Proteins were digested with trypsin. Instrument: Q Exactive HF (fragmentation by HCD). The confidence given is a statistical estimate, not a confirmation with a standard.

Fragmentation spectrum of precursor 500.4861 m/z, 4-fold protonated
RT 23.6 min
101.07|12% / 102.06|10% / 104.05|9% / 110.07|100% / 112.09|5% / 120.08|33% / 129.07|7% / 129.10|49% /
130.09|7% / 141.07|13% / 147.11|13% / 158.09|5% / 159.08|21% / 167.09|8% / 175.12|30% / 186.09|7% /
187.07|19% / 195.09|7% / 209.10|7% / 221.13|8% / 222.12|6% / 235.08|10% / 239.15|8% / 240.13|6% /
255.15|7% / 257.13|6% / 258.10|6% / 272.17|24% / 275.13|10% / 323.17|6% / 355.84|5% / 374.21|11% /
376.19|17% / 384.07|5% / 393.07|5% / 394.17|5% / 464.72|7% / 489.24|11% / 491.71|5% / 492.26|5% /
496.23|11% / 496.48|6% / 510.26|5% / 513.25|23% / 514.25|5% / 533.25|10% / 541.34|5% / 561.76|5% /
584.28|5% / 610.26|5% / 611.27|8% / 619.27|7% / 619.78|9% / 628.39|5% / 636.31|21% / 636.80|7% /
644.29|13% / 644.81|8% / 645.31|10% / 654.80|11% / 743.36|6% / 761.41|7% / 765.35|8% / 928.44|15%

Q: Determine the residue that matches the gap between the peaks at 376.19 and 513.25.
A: The gap is 137.06, which matches histidine (H), residue mass 137.06.

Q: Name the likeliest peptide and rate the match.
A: QKGETFADGHGQVMHSNR, firm

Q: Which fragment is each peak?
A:
101.07  a1
102.06  immonium E
104.05  immonium M
110.07  immonium H
112.09  immonium R-NH3
120.08  b2-H2O^2
158.09  y1-NH3
159.08  internal GE-CO
167.09  internal GH-CO
175.12  y1
186.09  internal GQ
187.07  internal GE
195.09  internal GH
239.15  b2-H2O
240.13  b2-NH3
257.13  y4^2
355.84  y9^3
376.19  y3
464.72  y8^2
496.23  b14^3
513.25  y4
533.25  y9^2
561.76  y10^2
619.27  y11^2
619.78  b12-H2O^2
644.29  y5
654.80  y12^2
743.36  y6
928.44  y8

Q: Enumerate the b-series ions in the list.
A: b14.

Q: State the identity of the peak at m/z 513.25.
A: m/z 513.25 is labelled y4, which refers to the last 4 residues (HSNR), charge 1+.

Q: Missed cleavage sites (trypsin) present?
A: Missed cleavages: 1; C-terminal to K2.